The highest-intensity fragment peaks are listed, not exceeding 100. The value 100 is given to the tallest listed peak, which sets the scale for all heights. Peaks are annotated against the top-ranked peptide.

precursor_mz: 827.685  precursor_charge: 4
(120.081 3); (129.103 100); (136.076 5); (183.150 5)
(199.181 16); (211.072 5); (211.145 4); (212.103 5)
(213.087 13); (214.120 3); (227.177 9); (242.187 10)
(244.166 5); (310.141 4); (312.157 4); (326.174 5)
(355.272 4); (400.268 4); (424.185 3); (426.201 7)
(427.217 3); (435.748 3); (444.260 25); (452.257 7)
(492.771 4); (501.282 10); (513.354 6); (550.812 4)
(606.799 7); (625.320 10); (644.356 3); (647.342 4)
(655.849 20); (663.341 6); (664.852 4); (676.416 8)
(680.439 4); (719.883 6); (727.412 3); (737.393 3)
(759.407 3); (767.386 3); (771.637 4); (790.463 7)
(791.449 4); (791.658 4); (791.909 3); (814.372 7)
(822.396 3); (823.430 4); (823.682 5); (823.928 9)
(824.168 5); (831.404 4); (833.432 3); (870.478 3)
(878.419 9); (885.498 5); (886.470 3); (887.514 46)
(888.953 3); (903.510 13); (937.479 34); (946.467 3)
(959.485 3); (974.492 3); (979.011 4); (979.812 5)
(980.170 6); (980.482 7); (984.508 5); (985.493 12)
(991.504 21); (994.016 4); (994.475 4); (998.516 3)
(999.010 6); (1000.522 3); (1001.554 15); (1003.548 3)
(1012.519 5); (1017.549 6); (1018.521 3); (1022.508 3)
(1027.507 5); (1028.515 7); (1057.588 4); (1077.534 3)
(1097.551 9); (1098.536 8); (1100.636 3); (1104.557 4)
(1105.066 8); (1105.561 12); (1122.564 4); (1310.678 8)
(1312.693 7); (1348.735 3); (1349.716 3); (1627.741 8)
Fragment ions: no ion series assigned
Best match: unidentified
Observed mass: 3306.711 Da

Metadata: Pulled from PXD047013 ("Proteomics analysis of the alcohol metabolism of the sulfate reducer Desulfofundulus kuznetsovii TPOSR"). The analysed material came from Desulfofundulus sp. TPOSR. The sample: strain: TPOSR (DSM 110707); genome: GCF_011393055.1; material: cells; treatment: lactate (20 mM) as electron donor; time: mid-exponential phase. Proteolysis was carried out with trypsin. The peptide ions were fragmented by HCD; the mass spectrometer was Orbitrap Exploris 480.